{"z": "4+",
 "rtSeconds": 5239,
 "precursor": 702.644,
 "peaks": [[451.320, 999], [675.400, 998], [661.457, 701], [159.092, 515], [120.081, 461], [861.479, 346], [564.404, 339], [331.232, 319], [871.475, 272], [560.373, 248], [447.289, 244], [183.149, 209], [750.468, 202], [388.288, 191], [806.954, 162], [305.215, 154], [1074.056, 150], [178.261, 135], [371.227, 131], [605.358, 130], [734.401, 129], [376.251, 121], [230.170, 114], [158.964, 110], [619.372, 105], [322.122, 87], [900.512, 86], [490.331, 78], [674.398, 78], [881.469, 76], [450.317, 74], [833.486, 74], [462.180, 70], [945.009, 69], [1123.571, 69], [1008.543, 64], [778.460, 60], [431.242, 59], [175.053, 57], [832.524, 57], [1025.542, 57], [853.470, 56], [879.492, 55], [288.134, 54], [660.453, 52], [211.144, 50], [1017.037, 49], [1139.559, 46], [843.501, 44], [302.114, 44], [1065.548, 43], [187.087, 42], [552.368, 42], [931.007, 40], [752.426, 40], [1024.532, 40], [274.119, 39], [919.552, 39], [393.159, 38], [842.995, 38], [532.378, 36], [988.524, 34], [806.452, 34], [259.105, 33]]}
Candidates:
1. [+304.2071]-AAIDWFDGK[+304.2071]EFSGNPIK[+304.2071] (99%)
Modifications: a TMTpro tag on the N-terminus, a TMTpro tag on K9 and a TMTpro tag on K17
Explained intensity: 79%
Bonds covered: 15 of 16
Observed mass: 2806.547 Da
Residues whose order the peaks leave open: G8-K9
Ions assigned:
| m/z | ion |
|---|---|
| 451.320 | y1 |
| 564.404 | y2 |
| 661.457 | y3 |
| 331.232 | y3^2 |
| 832.524 | y5 |
| 919.552 | y6 |
| 842.995 | y10^2 |
| 900.512 | y11^2 |
| 376.251 | b1 |
| 447.289 | b2 |
| 560.373 | b3 |
| 675.400 | b4 |
| 861.479 | b5 |
| 1008.543 | b6 |
| 1123.571 | b7 |
| 806.954 | b9^2 |
| 871.475 | b10^2 |
| 945.009 | b11^2 |
| 988.524 | b12^2 |
| 1017.037 | b13^2 |
| 1074.056 | b14^2 |
| 1065.548 | b14-NH3^2 |
| 532.378 | a3 |
| 833.486 | a5 |
| 183.149 | int PI-CO |
| 211.144 | int PI |
| 259.105 | int SGN |
| 274.119 | int DW-CO |
| 302.114 | int DW |
| 490.331 | int GK[+304.2071] |
| 605.358 | int DGK[+304.2071] |
| 619.372 | int GK[+304.2071]E |
| 734.401 | int DGK[+304.2071]E |
| 752.426 | int FDGK[+304.2071] |
| 120.081 | immonium F |
| 159.092 | immonium W |
| 305.215 | tag ion |
| 843.501 | y10^2 M+1 |

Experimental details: The origin of the sample is Mus musculus. The digestion used trypsin. Mass spectrometer Orbitrap Fusion Lumos, fragmentation HCD.